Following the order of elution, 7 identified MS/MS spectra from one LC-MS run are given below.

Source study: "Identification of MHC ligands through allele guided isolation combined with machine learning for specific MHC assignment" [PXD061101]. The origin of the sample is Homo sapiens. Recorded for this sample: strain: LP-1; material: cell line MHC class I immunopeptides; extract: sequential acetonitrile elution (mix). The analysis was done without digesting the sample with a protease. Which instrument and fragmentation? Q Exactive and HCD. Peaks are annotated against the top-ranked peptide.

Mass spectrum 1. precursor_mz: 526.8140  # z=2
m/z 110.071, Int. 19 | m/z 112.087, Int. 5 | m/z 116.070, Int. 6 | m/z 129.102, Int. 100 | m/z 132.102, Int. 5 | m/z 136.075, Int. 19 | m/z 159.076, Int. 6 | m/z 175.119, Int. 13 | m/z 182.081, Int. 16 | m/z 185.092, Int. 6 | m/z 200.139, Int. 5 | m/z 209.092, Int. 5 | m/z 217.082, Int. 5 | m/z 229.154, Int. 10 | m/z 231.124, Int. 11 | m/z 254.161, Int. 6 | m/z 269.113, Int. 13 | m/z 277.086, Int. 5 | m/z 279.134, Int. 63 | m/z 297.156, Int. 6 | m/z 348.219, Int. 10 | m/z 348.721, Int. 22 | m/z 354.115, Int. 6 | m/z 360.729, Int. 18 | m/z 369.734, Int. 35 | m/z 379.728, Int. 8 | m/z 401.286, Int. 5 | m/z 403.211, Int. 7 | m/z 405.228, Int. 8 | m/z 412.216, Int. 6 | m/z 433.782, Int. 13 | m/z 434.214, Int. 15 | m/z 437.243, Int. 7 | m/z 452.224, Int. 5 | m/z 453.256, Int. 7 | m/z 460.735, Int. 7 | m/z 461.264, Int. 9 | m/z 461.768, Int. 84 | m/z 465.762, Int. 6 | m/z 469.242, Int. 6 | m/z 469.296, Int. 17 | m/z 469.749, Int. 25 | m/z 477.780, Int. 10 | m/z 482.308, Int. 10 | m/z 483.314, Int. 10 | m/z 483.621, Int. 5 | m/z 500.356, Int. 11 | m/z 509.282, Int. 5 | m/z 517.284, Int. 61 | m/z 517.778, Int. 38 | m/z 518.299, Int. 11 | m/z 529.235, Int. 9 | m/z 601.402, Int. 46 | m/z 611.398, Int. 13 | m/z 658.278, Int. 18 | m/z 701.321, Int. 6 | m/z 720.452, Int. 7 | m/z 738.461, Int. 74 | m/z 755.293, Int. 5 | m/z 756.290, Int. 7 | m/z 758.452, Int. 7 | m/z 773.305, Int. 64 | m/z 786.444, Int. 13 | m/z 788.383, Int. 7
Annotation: 738.461 -> y6 | 601.402 -> y5 | 369.734 -> y6^2 | 110.071 -> imm(H) | 360.729 -> y6-H2O^2 | 469.296 -> y8^2 | 434.214 -> b4-H2O | 433.782 -> y7^2 | 175.119 -> y1 | 500.356 -> y4 | 518.299 -> prec-NH3^2 | 720.452 -> y6-H2O | 159.076 -> a2 | 297.156 -> b3-H2O | 112.087 -> imm(R-NH3) | 401.286 -> y3 | 452.224 -> b4
Match: DAKHTVILR (prob. 99%)
Formula: C46H81N15O13; Share of listed intensity explained: 28%; Organism: Homo sapiens

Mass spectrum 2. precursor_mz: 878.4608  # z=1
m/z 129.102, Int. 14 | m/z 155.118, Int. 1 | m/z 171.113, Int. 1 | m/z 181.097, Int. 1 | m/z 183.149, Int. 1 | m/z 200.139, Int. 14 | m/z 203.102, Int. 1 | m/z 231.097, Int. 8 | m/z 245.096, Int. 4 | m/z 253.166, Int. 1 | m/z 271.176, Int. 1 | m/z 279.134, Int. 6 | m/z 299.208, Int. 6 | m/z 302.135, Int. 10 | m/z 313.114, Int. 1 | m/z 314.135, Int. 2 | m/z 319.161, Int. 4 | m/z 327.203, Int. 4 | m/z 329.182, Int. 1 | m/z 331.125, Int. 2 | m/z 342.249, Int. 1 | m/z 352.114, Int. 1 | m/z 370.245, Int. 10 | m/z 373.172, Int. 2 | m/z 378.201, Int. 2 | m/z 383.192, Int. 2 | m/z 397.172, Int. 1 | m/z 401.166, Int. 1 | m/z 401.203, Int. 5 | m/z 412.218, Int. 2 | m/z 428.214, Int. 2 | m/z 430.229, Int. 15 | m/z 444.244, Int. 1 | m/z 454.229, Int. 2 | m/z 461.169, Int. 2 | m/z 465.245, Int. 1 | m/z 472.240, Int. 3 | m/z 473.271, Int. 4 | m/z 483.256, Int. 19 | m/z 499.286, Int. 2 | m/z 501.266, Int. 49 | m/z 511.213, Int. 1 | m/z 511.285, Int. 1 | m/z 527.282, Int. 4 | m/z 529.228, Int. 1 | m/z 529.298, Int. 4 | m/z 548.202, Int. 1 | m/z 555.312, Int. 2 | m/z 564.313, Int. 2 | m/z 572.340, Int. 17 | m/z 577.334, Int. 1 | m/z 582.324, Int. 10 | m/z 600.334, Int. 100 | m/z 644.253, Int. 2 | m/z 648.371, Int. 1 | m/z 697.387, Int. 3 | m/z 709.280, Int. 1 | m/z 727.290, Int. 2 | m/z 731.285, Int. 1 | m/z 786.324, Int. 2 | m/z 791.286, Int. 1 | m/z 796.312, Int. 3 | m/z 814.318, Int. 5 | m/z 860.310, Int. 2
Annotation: 600.334 -> b6 | 501.266 -> b5 | 483.256 -> b5-H2O | 572.340 -> a6 | 430.229 -> b4 | 200.139 -> int. AK | 302.135 -> b3 | 370.245 -> int. AKAV | 582.324 -> b6-H2O | 231.097 -> b2 | 279.134 -> y2 | 299.208 -> int. KAV | 473.271 -> a5 | 697.387 -> b7 | 378.201 -> y3 | 412.218 -> b4-H2O | 203.102 -> a2 | 271.176 -> int. AKA | 577.334 -> y5 | 648.371 -> y6 | 329.182 -> int. EAK | 171.113 -> int. AV
Match: TEAKAVPY (prob. 99%)
Formula: C40H63N9O13; Share of listed intensity explained: 74%; Organism: Homo sapiens

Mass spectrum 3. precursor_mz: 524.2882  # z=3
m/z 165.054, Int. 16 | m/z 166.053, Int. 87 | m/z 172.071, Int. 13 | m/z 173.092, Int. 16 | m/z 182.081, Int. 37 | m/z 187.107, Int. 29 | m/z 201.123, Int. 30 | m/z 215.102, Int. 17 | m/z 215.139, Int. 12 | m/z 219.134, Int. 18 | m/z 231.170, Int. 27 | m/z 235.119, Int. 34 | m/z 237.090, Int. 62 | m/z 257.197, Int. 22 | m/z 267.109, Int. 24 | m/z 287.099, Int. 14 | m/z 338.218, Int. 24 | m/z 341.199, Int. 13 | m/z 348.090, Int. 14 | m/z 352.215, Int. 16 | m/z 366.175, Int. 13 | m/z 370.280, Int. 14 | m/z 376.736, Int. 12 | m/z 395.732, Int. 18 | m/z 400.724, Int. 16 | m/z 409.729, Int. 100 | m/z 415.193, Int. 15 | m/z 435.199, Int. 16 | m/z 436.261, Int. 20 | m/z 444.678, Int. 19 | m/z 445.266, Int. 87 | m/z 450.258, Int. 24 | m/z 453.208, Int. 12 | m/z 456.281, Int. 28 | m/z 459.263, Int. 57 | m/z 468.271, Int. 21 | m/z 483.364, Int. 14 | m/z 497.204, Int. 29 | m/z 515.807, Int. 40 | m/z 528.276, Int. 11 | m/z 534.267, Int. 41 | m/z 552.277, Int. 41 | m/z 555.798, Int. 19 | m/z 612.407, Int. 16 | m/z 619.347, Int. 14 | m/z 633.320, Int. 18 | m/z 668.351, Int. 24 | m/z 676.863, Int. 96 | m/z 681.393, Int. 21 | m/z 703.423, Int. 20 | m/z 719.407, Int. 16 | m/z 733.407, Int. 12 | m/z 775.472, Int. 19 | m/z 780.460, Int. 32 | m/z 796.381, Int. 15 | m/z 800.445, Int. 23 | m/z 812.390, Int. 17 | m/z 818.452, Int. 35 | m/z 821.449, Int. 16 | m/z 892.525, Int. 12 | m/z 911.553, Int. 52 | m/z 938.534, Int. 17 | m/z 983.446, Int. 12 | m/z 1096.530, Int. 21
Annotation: 676.863 -> b11^2 | 201.123 -> y2-H2O | 668.351 -> b11-NH3^2 | 257.197 -> b2 | 775.472 -> b6 | 219.134 -> y2 | 633.320 -> y6 | 938.534 -> b7 | 612.407 -> b5 | 796.381 -> y7 | 483.364 -> b4 | 370.280 -> b3 | 619.347 -> b10^2 | 733.407 -> b12^2
Match: KKLIEYYKNGDLS (prob. 99%)
Formula: C72H115N17O22; Share of listed intensity explained: 19%; Organism: Homo sapiens
Further peaks fit a co-eluting peptide: HEVSVPYAM(+15.99) (2+), giving 166.053 -> y1 | 237.090 -> y2 | 267.109 -> b2 | 366.175 -> b3 | 453.208 -> b4 | 497.204 -> y4 | 552.277 -> b5 | 812.390 -> b7

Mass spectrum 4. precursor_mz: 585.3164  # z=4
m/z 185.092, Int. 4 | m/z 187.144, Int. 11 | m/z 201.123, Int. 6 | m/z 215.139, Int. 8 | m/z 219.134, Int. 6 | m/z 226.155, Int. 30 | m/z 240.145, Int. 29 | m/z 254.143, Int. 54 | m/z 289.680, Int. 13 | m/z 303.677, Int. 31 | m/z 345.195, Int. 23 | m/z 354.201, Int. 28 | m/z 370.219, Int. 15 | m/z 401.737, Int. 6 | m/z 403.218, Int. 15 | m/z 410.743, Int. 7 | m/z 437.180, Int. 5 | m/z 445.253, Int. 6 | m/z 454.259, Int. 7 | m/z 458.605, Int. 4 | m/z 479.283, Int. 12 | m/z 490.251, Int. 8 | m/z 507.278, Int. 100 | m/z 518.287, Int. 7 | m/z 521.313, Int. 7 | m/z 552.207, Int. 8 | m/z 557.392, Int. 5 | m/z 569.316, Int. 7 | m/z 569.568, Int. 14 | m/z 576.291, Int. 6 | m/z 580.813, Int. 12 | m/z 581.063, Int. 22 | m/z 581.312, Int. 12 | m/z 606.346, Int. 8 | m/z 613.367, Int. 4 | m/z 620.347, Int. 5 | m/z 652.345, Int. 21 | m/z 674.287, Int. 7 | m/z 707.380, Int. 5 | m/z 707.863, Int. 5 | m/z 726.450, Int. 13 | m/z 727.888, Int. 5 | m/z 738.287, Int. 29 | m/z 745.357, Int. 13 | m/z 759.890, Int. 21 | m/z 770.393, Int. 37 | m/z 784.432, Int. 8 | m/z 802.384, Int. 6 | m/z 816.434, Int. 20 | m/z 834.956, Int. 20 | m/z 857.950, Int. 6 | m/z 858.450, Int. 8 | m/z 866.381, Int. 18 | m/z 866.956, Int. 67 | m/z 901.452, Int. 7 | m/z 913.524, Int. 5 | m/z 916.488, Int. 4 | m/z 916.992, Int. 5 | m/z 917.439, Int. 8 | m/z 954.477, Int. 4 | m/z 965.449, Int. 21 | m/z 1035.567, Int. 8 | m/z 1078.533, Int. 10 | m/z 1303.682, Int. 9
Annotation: 507.278 -> b4 | 866.956 -> y14^2 | 254.143 -> b4^2 | 303.677 -> b5^2 | 226.155 -> int. PK | 738.287 -> y5 | 354.201 -> b6^2 | 345.195 -> b6-H2O^2 | 581.063 -> prec-NH3^4 | 759.890 -> y12^2 | 965.449 -> y7 | 652.345 -> y10^2 | 834.956 -> y14-CH4SO^2 | 816.434 -> y13^2 | 866.381 -> y6 | 370.219 -> b3 | 569.568 -> prec-CH4SO^4 M+1 | 479.283 -> a4 | 581.312 -> prec-NH3^4 M+1 | 580.813 -> prec-H2O^4 | 187.144 -> int. TL-CO | 1078.533 -> y8 | 1303.682 -> y10 | 1035.567 -> b9 | 606.346 -> b5 | 858.450 -> y14-NH3^2 | 784.432 -> y13-CH4SO^2 | 490.251 -> b4-NH3 | 215.139 -> int. TL | 552.207 -> y4 | 674.287 -> y5-CH4SO | 518.287 -> b9^2 | 410.743 -> b7^2 | 901.452 -> y7-CH4SO | 454.259 -> b8^2 | 569.316 -> prec-CH4SO^4 | 857.950 -> y14-H2O^2 | 201.123 -> int. VT | 445.253 -> b8-H2O^2 | 401.737 -> b7-H2O^2 | 802.384 -> y6-CH4SO | 707.863 -> y11-NH3^2 | 916.992 -> y15^2 M+1 | 437.180 -> y3 | 620.347 -> y10-CH4SO^2 | 727.888 -> y12-CH4SO^2 | 458.605 -> b12^3 | 916.488 -> y15^2
Match: RVNHVTLSQPKIVKWDRDM(+15.99) (prob. 99%)
Formula: C102H168N32O29S; Share of listed intensity explained: 81%; Organism: Homo sapiens

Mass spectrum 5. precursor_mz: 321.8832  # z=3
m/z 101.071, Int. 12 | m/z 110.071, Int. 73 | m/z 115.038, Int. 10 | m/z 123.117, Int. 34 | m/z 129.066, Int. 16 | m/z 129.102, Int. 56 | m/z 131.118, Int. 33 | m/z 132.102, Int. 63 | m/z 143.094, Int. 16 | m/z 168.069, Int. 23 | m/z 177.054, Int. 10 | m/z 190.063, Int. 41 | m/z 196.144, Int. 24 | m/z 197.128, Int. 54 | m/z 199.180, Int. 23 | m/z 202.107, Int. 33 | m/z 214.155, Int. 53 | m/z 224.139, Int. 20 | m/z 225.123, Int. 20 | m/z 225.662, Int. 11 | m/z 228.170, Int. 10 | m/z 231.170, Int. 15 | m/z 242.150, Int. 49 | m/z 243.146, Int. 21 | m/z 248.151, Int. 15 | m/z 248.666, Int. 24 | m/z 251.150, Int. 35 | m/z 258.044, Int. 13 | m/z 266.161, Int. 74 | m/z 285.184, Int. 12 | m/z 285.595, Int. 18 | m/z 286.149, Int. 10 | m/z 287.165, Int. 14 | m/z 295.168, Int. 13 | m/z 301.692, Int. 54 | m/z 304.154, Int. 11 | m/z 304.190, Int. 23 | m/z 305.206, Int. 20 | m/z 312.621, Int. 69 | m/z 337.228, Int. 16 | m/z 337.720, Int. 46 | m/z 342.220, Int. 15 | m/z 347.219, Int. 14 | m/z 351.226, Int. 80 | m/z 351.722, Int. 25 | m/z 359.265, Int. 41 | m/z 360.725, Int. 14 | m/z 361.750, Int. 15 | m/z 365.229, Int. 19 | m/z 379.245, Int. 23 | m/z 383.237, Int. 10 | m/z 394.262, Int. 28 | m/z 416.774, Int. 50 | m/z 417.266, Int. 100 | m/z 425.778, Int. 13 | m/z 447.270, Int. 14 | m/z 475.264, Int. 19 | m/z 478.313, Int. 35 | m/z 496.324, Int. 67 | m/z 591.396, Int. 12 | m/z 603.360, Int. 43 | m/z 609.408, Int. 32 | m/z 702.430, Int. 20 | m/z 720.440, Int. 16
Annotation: 417.266 -> y7-NH3^2 | 110.071 -> imm(H) | 496.324 -> y4 | 132.102 -> y1 | 214.155 -> a2 | 416.774 -> b7^2 | 242.150 -> b2 | 359.265 -> y3 | 478.313 -> y4-H2O | 609.408 -> y5 | 248.666 -> y4^2 | 379.245 -> int. IHK | 225.123 -> b2-NH3 | 305.206 -> y5^2 | 224.139 -> b2-H2O | 365.229 -> int. HKV | 231.170 -> y2 | 361.750 -> y6^2 | 425.778 -> y7^2 | 101.071 -> imm(Q)
Match: LQIIHKVL (prob. 98%)
Formula: C46H82N12O10; Share of listed intensity explained: 39%; Organism: Homo sapiens

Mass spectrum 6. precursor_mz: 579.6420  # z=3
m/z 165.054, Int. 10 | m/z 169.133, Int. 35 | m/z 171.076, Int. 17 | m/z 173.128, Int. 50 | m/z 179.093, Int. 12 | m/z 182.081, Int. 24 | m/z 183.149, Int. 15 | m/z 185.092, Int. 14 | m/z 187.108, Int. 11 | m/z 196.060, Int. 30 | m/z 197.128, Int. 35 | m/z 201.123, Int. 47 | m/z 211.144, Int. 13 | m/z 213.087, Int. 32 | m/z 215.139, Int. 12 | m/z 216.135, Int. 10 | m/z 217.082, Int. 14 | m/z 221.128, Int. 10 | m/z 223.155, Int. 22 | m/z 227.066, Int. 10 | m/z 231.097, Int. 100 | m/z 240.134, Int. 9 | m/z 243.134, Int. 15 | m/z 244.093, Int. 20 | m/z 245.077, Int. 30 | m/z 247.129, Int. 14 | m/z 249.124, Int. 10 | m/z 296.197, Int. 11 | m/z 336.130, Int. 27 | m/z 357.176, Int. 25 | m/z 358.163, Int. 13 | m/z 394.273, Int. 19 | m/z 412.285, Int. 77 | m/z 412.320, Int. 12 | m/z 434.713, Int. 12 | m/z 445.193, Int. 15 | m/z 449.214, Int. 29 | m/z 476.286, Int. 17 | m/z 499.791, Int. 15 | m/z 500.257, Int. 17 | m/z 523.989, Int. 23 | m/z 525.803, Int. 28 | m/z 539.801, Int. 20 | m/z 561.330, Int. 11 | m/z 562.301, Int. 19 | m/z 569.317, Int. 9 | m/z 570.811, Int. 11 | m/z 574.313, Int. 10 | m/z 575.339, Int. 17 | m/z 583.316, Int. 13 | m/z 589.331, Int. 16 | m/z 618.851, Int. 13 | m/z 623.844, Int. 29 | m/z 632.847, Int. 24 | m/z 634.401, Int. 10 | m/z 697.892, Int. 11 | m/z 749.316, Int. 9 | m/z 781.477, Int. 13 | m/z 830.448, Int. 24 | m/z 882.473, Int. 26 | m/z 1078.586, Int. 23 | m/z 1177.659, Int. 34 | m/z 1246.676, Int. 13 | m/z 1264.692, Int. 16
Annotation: 231.097 -> y2 | 1177.659 -> b10 | 213.087 -> y2-H2O | 623.844 -> b11-H2O^2 | 882.473 -> b7 | 632.847 -> b11^2 | 1078.586 -> b9 | 539.801 -> b9^2 | 476.286 -> b4 | 1264.692 -> b11 | 589.331 -> b10^2 | 445.193 -> int. SIED | 358.163 -> int. IED | 1246.676 -> b11-H2O | 296.197 -> int. PVV | 216.135 -> b2
Match: KSFIKDYPVVSIEDP (prob. 99%)
Formula: C81H125N17O25; Share of listed intensity explained: 30%; Organism: Homo sapiens

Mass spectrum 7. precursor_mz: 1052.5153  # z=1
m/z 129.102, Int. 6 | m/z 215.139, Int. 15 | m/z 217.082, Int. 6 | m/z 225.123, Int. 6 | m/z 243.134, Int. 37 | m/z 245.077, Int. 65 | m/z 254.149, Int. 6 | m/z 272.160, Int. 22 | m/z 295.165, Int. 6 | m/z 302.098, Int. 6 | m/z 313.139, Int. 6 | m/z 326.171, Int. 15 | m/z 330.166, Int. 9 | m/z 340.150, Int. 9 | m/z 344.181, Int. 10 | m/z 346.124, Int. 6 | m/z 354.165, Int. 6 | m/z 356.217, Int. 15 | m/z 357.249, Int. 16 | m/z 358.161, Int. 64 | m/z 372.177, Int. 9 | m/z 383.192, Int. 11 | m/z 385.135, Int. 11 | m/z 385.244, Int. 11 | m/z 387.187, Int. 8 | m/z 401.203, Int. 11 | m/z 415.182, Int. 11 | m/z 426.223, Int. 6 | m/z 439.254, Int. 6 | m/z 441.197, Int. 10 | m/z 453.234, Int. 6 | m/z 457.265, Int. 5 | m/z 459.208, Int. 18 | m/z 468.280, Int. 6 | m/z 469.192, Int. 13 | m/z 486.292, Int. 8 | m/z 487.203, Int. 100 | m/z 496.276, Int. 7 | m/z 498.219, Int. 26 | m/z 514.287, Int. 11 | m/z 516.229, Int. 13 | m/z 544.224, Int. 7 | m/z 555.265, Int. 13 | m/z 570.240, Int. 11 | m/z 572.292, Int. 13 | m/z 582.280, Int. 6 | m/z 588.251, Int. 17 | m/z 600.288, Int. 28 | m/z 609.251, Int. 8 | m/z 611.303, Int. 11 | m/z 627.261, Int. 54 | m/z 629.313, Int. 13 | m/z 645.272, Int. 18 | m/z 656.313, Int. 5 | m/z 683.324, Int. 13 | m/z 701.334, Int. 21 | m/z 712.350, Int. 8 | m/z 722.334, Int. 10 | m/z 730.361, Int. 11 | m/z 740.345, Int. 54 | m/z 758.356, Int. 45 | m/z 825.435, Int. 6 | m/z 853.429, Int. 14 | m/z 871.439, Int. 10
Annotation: 487.203 -> b4 | 245.077 -> b2 | 358.161 -> b3 | 740.345 -> b7-H2O | 758.356 -> b7 | 243.134 -> int. EI | 600.288 -> b5 | 272.160 -> int. LTG | 701.334 -> b6 | 459.208 -> a4 | 215.139 -> int. LT | 356.217 -> int. IEL | 326.171 -> int. ELT-H2O | 853.429 -> b8-H2O | 469.192 -> b4-H2O | 683.324 -> b6-H2O | 572.292 -> a5 | 401.203 -> int. ELTG | 385.244 -> int. LTGI | 730.361 -> a7 | 871.439 -> b8 | 344.181 -> int. ELT | 330.166 -> a3 | 372.177 -> int. EIE | 295.165 -> y2 | 582.280 -> b5-H2O | 254.149 -> int. LTG-H2O | 354.165 -> int. EIE-H2O | 225.123 -> int. EI-H2O | 217.082 -> a2 | 453.234 -> y4 | 457.265 -> int. IELT
Match: DEIELTGIY (prob. 99%)
Formula: C47H73N9O18; Share of listed intensity explained: 65%; Organism: Homo sapiens